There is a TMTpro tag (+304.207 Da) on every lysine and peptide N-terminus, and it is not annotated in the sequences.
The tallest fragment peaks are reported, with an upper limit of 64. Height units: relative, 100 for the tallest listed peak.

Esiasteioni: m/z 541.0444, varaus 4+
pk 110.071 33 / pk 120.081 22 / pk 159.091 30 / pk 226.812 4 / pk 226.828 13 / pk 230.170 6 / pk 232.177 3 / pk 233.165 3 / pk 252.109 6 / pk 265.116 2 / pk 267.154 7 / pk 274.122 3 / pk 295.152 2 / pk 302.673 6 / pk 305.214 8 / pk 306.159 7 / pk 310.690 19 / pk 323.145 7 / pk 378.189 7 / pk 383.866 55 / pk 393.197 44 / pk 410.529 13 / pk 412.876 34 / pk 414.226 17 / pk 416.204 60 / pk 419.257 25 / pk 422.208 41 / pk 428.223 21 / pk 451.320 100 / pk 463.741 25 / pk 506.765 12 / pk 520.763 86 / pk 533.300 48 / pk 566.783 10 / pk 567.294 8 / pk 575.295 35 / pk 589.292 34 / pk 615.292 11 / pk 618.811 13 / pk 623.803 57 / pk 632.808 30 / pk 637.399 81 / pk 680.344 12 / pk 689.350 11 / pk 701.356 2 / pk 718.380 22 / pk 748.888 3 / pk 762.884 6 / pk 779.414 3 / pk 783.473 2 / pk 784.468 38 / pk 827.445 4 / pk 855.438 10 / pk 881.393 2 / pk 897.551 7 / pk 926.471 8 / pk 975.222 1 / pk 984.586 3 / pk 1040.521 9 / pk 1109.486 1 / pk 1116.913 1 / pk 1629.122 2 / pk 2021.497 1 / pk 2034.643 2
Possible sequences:
1) NNAGGHANHSLFWK	0.99
Modifications: only the fixed ones | Molecular formula: C85[13C]14H147N25[15N]4O25 | Theoretical neutral mass: 2160.1474 Da | Share of listed intensity explained: 71% | Bonds covered: 12 of 13
Fragment matches:
451.320  y1
520.763  b8^2+
637.399  y2
623.803  b10-18^2+
533.300  b2
393.197  b9^3+
422.208  b10^3+
784.468  y3
589.292  b9^2+
110.071  imm. H
159.091  imm. W
632.808  b10^2+
419.257  b1
463.741  b7^2+
120.081  imm. F
718.380  b5
428.223  b6^2+
310.690  y2-17^2+
680.344  b11-18^2+
689.350  b11^2+
855.438  b6
1040.521  b8
305.214  whole tag
926.471  b7
323.145  internal HAN
897.551  y4
762.884  b12^2+
252.109  internal NH
827.445  a6
779.414  y11^2+
984.586  y5
701.356  b5-17

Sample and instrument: Protease used: trypsin. Measured on Orbitrap Fusion Lumos.